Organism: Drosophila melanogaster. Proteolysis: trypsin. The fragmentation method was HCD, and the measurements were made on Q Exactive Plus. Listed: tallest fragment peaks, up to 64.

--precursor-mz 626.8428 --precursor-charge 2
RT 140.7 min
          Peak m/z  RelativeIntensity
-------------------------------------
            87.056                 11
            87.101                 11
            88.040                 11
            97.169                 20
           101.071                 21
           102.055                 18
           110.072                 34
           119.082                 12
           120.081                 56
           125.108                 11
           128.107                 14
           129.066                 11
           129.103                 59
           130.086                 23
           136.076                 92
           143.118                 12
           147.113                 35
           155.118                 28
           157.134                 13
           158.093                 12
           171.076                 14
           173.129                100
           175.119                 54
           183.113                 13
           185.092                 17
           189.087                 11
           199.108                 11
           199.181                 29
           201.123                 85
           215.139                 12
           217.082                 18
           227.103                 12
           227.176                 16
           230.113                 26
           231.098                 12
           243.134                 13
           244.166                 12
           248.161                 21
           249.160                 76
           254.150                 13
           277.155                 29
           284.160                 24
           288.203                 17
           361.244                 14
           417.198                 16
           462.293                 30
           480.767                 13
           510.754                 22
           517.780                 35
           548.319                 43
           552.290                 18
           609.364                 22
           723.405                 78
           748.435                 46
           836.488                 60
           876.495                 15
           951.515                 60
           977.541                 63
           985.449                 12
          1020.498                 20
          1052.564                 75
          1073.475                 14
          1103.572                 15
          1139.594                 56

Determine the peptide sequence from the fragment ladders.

Converting the precursor at m/z 626.8428 (2+) to neutral mass gives 1251.671 Da.

The y series is read from the C-terminus and starts from water plus a proton (19.018):
y1 147.113: +128.095 = K
y2 248.161: +101.048 = T
y3 361.244: +113.083 = L/I
y4 462.293: +101.049 = T
y5 609.364: +147.071 = F
y6 723.405: +114.041 = N
y7 836.488: +113.083 = L/I
y8 951.515: +115.027 = D
y9 1052.564: +101.049 = T
y10 1139.594: +87.030 = S
Step from the final y ion to the whole peptide (MH+): 113.08 = L/I

The b series goes from the N-terminus, and its starting value is a proton (1.007):
b2 201.123: +200.116 = perhaps L/I + S, or T + V (order unknown)
b4 417.198: +216.075 = perhaps D + T, or E + S (order unknown)

LSTDINFTLTK, calculated mass 1251.671 Da, is the peptide that was matched. Caveat: nothing in these steps tells L from I.

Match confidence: high
Annotated peaks: 173.13 a2, 201.12 b2, 723.41 y6, 1052.56 y9, 836.49 y7, 951.52 y8, 129.10 y1-H2O, 120.08 F immonium, 1139.59 y10, 517.78 y9-H2O(2+), 147.11 y1, 462.29 y4, 284.16 b3-H2O, 130.09 y1-NH3, 609.36 y5, 248.16 y2, 217.08 int. TD, 417.20 b4, 171.08 int. ST-H2O, 361.24 y3, 183.11 b2-H2O, 215.14 int. TL, 87.06 N immonium, 88.04 D immonium, 189.09 int. ST